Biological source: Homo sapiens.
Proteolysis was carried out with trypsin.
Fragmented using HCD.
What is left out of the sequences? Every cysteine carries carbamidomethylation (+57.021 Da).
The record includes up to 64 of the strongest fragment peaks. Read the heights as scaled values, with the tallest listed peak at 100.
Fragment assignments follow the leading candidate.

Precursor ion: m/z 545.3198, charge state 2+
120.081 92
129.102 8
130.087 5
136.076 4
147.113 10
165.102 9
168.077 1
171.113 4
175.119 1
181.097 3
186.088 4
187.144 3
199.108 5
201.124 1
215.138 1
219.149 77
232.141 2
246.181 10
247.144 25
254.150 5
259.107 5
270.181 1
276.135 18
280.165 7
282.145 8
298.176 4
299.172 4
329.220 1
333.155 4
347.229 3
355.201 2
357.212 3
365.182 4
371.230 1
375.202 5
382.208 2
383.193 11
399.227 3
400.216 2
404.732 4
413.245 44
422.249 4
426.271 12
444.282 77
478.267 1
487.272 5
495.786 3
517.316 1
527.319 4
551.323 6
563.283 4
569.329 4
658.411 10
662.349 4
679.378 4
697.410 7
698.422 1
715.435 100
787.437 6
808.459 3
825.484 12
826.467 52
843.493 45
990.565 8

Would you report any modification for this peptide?
None.

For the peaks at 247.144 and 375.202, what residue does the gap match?
The difference is 128.058, which corresponds to glutamine (Q), residue mass 128.059.

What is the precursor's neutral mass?
The expression (m/z − 1.00728) × 2 evaluates to 1088.625 Da.

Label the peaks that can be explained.
y7 715.435, Imm-F 120.081, a2 219.149, y4 444.282, y8-NH3 826.467, y8 843.493, y8-H2O++ 413.245, b2 247.144, int FQ 276.135, y8-H2O 825.484, y4-H2O 426.271, y6 658.411, y1 147.113, y2 246.181, y9 990.565, y1-H2O 129.102, int PTV-H2O 280.165, int TP 199.108, y9-NH3++ 487.272, b3 375.202, y1-NH3 130.087, int PTV 298.176, y5-H2O 527.319, int QGL 299.172, y8++ 422.249, int FQG 333.155, int QG 186.088, int GL 171.113, y9++ 495.786, y3 347.229, int TP-H2O 181.097, int LT-CO 187.144, int QGLT 400.216, int TV 201.124, int LT 215.138, y3-H2O 329.220

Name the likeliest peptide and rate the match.
VFQGLTPTVK (very strong)

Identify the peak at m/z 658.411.
m/z 658.411 = y6; the last 6 residues (LTPTVK), charge 1+.

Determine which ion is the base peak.
m/z 715.435: y7, the last 7 residues (GLTPTVK), charge 1+.